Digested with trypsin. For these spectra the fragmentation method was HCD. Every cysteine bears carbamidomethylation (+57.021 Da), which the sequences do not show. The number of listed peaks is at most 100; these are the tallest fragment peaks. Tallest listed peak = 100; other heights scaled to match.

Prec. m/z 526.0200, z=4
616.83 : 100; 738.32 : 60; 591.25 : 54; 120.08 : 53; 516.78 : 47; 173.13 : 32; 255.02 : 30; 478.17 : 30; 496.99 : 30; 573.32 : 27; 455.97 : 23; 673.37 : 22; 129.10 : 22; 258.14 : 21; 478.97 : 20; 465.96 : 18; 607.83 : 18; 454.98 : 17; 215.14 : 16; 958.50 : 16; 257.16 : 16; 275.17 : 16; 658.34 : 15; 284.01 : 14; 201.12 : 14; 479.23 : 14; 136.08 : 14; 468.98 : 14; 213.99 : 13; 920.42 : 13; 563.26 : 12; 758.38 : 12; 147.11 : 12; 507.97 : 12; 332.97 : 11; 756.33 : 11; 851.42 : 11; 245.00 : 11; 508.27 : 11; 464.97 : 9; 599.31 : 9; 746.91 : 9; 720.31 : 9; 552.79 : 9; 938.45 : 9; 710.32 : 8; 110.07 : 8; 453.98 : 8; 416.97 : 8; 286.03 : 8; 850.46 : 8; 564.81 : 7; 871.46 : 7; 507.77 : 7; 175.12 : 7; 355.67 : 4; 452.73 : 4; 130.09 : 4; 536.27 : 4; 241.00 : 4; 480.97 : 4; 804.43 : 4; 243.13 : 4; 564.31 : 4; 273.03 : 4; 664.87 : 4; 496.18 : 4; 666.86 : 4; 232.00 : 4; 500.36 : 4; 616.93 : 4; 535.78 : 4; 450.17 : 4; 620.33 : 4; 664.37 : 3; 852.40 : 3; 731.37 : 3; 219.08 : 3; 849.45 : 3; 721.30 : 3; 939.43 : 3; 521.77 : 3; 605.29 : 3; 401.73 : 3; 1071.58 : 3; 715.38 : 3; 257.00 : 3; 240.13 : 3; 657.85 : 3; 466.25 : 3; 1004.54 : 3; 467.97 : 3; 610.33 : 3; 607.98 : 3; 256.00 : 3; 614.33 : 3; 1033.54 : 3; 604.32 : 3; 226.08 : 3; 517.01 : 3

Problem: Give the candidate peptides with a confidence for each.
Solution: {"ENDHLFLSLTEQRKDQK": 0.99}

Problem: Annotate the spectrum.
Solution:
616.83  y10^2+
738.32  b6-H2O
591.25  b5-H2O
120.08  immonium F
516.78  y8^2+
173.13  LS-CO internal
478.17  b4-H2O
573.32  y9^2+
673.37  y11^2+
129.10  y1-H2O
258.14  y2-NH3
607.83  y10-H2O^2+
215.14  LT internal
257.16  y2-H2O
275.17  y2
201.12  LS internal
147.11  y1
756.33  b6
508.27  y8-NH3^2+
746.91  y12^2+
110.07  immonium H
507.77  y8-H2O^2+
130.09  y1-NH3
564.31  y9-H2O^2+
664.87  y11-NH3^2+
496.18  b4
664.37  y11-H2O^2+
852.40  b7-NH3
401.73  y6^2+
466.25  y7^2+
226.08  b2-H2O

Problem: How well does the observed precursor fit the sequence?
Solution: By calculation the m/z is 526.0223, which means an error of -4.3 ppm.

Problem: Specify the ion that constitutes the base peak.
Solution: The signal at m/z 616.83 is annotated y10^2+: the last 10 residues (SLTEQRKDQK), charge 2+.

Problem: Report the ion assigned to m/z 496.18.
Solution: Ion b4 is the peak at m/z 496.18: the first 4 residues (ENDH), charge 1+.